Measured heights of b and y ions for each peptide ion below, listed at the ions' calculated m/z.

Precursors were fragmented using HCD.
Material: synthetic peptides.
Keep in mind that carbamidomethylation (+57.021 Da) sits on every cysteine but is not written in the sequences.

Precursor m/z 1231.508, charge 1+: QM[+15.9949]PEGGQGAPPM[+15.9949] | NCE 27
-----
263.106 (0.04) = y2
360.159 (1.00) = y3
431.196 (0.02) = y4
502.197 (0.01) = b4
730.319 (0.02) = y8
744.298 (0.06) = b7
801.320 (0.03) = b8
872.357 (0.43) = b9
956.414 (0.19) = y10
969.409 (0.03) = b10
-----

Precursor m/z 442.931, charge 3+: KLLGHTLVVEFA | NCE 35
-----
237.123 (0.50) = y2
242.186 (0.03) = b2
275.179 (0.03) = b5(2+)
325.703 (0.22) = b6(2+)
355.270 (0.02) = b3
382.245 (0.62) = b7(2+)
412.292 (0.02) = b4
431.779 (1.00) = b8(2+)
481.313 (0.33) = b9(2+)
545.835 (0.10) = b10(2+)
549.351 (0.08) = b5
650.398 (0.11) = b6
763.482 (0.25) = b7
862.551 (0.35) = b8
961.619 (0.14) = b9
1090.662 (0.12) = b10
-----

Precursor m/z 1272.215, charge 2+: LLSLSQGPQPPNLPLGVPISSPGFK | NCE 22
-----
448.255 (0.27) = y4
535.287 (0.11) = y5
622.320 (0.11) = y6
699.404 (0.14) = b7
832.456 (1.00) = y8
923.017 (0.08) = y18(2+)
924.515 (0.49) = b9
931.525 (0.06) = y9
951.528 (0.14) = y19(2+)
988.546 (0.09) = y10
1059.073 (0.11) = y21(2+)
1115.615 (0.07) = y22(2+)
1159.131 (0.08) = y23(2+)
1198.683 (0.37) = y12
1345.747 (0.26) = b13
1619.916 (0.41) = y16
1711.974 (0.28) = b17
-----